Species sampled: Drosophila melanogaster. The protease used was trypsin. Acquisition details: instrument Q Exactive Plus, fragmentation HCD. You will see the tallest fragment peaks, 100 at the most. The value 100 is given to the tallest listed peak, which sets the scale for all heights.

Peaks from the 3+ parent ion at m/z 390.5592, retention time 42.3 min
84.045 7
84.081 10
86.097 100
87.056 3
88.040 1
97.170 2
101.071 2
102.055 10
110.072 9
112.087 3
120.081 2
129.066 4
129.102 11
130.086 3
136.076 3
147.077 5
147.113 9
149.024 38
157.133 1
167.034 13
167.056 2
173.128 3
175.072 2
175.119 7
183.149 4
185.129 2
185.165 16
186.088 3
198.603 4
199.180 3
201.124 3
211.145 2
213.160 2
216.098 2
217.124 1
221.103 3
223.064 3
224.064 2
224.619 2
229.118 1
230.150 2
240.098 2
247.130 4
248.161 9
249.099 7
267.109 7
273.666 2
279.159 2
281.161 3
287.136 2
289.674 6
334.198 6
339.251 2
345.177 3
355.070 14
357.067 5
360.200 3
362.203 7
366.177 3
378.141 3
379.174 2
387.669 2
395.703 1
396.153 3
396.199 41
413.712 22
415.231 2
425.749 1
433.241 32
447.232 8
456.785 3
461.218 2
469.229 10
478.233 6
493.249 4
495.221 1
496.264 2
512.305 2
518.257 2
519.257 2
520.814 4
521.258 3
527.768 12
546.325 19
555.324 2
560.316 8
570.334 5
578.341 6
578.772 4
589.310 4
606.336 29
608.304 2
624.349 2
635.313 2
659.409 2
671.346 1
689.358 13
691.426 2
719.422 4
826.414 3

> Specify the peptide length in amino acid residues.
The peptide is 10 residues long.

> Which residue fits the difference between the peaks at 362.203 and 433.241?
The spacing comes out at 71.038. That corresponds to alanine (A), residue mass 71.037.

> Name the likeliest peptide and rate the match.
- EQRPLLANTK, 99%

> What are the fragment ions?
y1 = 147.113 | y2 = 248.161 | y3 = 362.203 | y4 = 433.241 | y4^2 = 217.124 | y5 = 546.325 | y5^2 = 273.666 | y6 = 659.409 | y8^2 = 456.785 | y9^2 = 520.814 | b5 = 624.349 | y1-H2O = 129.102 | y1-NH3 = 130.086 | y2-H2O = 230.150 | y3-NH3 = 345.177 | y4-H2O = 415.231 | y9-NH3^2 = 512.305 | b2-H2O = 240.098 | b3-H2O = 396.199 | b3-H2O^2 = 198.603 | b4-H2O = 493.249 | b4-H2O^2 = 247.130 | b5-H2O = 606.336 | b6-H2O = 719.422 | a1 = 102.055 | int LA-CO = 157.133 | int PL-CO = 183.149 | int LA = 185.129 | int AN = 186.088 | int PL = 211.145 | int NT = 216.098 | int ANT = 287.136 | E-H2O immonium = 84.045 | K-NH3 immonium = 84.081 | L/I immonium = 86.097 | N immonium = 87.056 | Q immonium = 101.071 | R-NH3 immonium = 112.087
Probable second peptide in the scan: LVEHELSNAR (3+), giving y1 = 175.119 | b2 = 213.160 | y3 = 360.200 | y4 = 447.232 | y5 = 560.316 | b5 = 608.304 | y6 = 689.358 | y7 = 826.414